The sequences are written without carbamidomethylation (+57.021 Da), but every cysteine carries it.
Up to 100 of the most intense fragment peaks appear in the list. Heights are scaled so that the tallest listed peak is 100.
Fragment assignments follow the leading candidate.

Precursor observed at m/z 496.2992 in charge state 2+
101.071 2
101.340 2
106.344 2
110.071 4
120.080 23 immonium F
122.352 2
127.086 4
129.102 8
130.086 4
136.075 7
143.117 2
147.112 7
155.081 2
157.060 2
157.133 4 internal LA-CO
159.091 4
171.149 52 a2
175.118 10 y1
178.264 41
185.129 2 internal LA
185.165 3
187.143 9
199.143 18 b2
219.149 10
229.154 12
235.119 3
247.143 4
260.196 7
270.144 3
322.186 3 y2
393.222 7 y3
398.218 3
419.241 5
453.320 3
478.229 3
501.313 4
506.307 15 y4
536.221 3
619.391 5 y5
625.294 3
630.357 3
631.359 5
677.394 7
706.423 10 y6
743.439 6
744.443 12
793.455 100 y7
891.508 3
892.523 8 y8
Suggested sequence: VVSSILAFR, firm
Molecular formula: C46H78N12O12
Explained intensity: 56%
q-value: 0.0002
Protein match: Aminoacylase-1 (ACY1, A0A2I3N7F2)
Protein positions: 222-230
Order not shown by the fragments: none

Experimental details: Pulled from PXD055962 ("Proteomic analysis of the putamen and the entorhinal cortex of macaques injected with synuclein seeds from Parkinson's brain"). Experimental condition: organism: Papio (baboon). The digesting enzyme was trypsin. Note that the data were acquired on Orbitrap Fusion Lumos with HCD fragmentation.